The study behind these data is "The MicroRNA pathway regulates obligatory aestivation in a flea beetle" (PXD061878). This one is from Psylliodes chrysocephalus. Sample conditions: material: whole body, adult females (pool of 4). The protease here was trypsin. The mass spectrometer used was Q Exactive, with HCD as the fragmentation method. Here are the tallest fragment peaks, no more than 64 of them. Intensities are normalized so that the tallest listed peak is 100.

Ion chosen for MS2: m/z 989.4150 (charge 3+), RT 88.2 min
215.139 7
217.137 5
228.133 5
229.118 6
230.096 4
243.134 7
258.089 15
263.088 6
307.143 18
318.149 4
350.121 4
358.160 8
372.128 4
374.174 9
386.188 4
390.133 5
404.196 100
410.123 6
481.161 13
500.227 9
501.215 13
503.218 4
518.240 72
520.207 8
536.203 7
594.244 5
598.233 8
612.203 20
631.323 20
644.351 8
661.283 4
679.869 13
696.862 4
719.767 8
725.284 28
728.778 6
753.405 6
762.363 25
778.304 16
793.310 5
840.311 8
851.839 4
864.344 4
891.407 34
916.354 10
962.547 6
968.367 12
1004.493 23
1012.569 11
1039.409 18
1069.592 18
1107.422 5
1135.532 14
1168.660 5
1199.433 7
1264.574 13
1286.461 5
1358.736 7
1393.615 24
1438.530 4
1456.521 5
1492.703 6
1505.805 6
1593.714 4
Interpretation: MMM[Oxidation]AMIDQAC[Carbamidomethyl]SSTVEEMLEMLNPC[Carbamidomethyl]K
Confidence: fair, 65%
Close rivals: M[Oxidation]MMAMIDQAC[Carbamidomethyl]SSTVEEMLEMLNPC[Carbamidomethyl]K - speculative, 25%; MM[Oxidation]MAMIDQAC[Carbamidomethyl]SSTVEEMLEMLNPC[Carbamidomethyl]K - speculative, 5%
Same sequence; the site is what is uncertain.
Precursor neutral mass: 2965.223 Da
Annotation (top candidate): 404.196 y3; 518.240 y4; 891.407 y7; 725.284 b6; 762.363 y6; 1393.615 y11; 1004.493 y8; 631.323 y5; 612.203 b5; 1039.409 b9; 307.143 y2; 258.089 internal-PC[Carbamidomethyl]; 1135.532 y9; 1264.574 y10; 481.161 b4; 501.215 y4-NH3; 968.367 b8; 500.227 y4-H2O; 374.174 internal-EML; 840.311 b7; 358.160 internal-VEE; 215.139 internal-LE-CO; 243.134 internal-LE; 1199.433 b10; 410.123 b3; 263.088 b2; 229.118 internal-ID; 390.133 internal-EEM; 228.133 internal-LN; 1286.461 b11; 230.096 internal-PC[Carbamidomethyl]-CO; 661.283 b6-CH4SO; 350.121 internal-MM[Oxidation]A; 503.218 internal-EEML; 386.188 y3-H2O